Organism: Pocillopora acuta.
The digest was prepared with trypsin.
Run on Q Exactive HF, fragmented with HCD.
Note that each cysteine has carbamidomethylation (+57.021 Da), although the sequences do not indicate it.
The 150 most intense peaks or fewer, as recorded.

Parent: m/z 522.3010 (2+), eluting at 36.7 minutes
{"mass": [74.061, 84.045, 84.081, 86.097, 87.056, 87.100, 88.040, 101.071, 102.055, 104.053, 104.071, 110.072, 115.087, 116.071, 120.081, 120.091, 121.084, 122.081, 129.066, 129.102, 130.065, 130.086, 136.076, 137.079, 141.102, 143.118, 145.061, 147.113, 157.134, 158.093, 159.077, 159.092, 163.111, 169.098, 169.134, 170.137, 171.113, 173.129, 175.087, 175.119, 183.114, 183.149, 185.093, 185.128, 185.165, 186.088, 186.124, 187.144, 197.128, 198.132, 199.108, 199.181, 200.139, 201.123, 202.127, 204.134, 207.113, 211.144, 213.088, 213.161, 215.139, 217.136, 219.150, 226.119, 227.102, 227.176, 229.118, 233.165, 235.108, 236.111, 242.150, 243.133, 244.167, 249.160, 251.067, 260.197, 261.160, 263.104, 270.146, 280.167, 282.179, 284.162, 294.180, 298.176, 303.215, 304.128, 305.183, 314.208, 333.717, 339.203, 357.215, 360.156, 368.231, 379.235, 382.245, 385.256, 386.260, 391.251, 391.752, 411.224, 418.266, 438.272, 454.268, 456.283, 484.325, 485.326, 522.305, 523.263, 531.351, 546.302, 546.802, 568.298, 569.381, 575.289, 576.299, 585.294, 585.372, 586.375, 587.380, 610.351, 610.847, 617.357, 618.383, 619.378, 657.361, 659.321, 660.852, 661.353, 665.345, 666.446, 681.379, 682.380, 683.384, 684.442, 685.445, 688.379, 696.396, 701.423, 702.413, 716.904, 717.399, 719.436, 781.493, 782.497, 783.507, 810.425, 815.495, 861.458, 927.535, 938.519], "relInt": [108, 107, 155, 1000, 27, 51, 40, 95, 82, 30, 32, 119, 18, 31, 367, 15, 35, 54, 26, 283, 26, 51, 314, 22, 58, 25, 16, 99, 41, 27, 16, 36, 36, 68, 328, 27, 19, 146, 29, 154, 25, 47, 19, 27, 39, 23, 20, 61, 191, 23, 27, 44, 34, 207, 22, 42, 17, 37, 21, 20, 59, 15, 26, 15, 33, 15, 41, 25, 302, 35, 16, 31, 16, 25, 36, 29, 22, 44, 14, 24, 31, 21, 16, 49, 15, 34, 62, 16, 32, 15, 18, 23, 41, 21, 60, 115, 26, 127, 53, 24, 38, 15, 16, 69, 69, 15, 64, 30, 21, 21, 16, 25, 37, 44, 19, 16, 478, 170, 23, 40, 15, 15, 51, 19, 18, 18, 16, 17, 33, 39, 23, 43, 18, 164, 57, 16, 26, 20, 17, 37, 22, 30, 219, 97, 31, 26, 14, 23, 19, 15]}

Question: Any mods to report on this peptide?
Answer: No modifications to list.

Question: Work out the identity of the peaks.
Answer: 175.119 [y1], 385.256 [y3], 484.325 [y4], 585.372 [y5], 684.442 [y6], 781.493 [y7], 391.251 [y7^2], 263.104 [b2], 360.156 [b3], 158.093 [y1-17], 368.231 [y3-17], 333.717 [y6-18^2], 382.245 [y7-18^2], 88.040 [a1], 235.108 [a2], 169.134 [internal PV-28], 173.129 [internal VT-28], 183.114 [internal VT-18], 183.149 [internal PL-28], 197.128 [internal PV], 201.123 [internal VT], 211.144 [internal PL], 280.167 [internal PVT-18], 298.176 [internal PVT], 74.061 [immonium T], 86.097 [immonium L/I], 120.081 [immonium F], 87.100 [immonium L/I iso1], 121.084 [immonium F iso1], 170.137 [internal PV-28 iso1], 198.132 [internal PV iso1], 202.127 [internal VT iso1], 236.111 [a2 iso1], 386.260 [y3 iso1], 391.752 [y7^2 iso1], 485.326 [y4 iso1], 586.375 [y5 iso1], 587.380 [y5 iso2], 685.445 [y6 iso1], 782.497 [y7 iso1], 783.507 [y7 iso2]

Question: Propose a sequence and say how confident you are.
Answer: DFPVTVPLR
ID confidence: fairly confident, 90%

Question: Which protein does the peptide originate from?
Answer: ZP domain-containing protein (pdam_00019563, A0A3M6UFF7, Pocillopora damicornis), residues 218 to 226 (shared; other genes: 1).